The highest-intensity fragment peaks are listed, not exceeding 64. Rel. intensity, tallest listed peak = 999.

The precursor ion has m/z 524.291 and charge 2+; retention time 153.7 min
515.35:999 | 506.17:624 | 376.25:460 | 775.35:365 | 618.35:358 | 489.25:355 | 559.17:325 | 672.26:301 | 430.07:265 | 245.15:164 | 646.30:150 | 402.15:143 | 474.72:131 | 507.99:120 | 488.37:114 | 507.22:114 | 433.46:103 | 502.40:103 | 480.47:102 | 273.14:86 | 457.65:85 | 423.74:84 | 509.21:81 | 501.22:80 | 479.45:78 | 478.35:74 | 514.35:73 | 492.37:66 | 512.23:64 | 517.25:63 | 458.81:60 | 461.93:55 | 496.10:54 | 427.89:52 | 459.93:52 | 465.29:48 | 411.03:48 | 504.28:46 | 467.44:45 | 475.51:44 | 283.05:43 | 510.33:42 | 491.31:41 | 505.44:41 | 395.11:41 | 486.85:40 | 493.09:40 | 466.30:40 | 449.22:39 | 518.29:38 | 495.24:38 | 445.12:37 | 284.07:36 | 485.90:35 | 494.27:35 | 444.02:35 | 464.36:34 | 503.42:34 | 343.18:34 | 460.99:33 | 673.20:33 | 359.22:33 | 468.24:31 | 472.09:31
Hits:
1. (tmt)-LSELEDL	likely, 70%
Labelled peaks:
343.18 → b1
376.25 → y3
402.15 → a2
430.07 → b2
489.25 → y4
515.35 → prec-H2O(2+)
559.17 → b3
618.35 → y5
672.26 → b4
673.20 → b4 iso1

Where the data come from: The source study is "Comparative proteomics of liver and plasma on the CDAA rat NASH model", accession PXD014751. Organism: Rattus norvegicus. Sample conditions: strain: Han Wistar (RjHan:WI); time: 12 weeks on diet; diet: CDAA and CSAA animals mixed in one TMT plex. Proteolysis: trypsin. MS2 spectra: CID, acquired on Orbitrap Fusion Lumos. Fragment m/z values are accurate only to about 0.5.